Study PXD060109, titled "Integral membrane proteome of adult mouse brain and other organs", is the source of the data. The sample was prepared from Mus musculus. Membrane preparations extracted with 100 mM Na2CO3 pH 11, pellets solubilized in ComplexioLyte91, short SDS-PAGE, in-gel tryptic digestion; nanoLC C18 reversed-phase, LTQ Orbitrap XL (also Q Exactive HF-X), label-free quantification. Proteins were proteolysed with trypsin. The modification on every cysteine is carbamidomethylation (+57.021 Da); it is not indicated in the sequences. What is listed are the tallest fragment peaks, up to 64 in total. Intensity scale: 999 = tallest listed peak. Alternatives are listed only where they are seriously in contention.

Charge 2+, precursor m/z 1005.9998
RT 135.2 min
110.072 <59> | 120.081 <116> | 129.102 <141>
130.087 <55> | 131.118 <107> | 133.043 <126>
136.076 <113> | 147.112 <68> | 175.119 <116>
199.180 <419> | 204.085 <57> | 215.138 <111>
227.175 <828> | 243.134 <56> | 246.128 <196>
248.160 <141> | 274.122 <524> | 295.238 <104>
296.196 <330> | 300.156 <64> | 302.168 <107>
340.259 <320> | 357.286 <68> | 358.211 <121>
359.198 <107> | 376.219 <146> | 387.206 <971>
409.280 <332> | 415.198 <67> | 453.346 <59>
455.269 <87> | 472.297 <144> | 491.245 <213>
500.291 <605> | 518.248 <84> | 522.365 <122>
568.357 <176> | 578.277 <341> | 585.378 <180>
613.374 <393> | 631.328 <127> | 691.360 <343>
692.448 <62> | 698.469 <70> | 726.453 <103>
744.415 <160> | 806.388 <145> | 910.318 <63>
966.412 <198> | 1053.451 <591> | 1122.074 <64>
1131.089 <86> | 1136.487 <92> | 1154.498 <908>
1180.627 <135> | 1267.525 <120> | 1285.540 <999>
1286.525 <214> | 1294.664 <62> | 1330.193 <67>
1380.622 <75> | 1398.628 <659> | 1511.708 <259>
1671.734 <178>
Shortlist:
1. LLLCLLMTSCDLSDQTK (prob. 99%)
PTMs: only the fixed ones | Chemical formula: C84H147N21O29S3 | Calculated monoisotopic mass: 2009.9836 Da | Precursor error: +0.7 ppm | Intensity explained: 75% | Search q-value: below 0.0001 | Measured neutral mass: 2009.985 Da | Stretches of unproven order: none
What each peak is:
1285.540	y11
387.206	int(LLC)
1154.498	y10
227.175	b2
1398.628	y12
500.291	b4
1053.451	y9
274.122	int(LC)
199.180	a2
613.374	b5
691.360	y6
578.277	y5
340.259	b3
1511.708	y13
491.245	y4
966.412	y8
246.128	int(LC-CO)
585.378	a5
1671.734	y14
376.219	y3
806.388	y7
472.297	a4
129.102	y1-H2O
248.160	y2
133.043	immonium C(cam)
358.211	y3-H2O
1267.525	y11-H2O
726.453	b6
1136.487	y10-H2O
518.248	int(CLLM)
1380.622	y12-H2O
147.112	y1
130.087	y1-NH3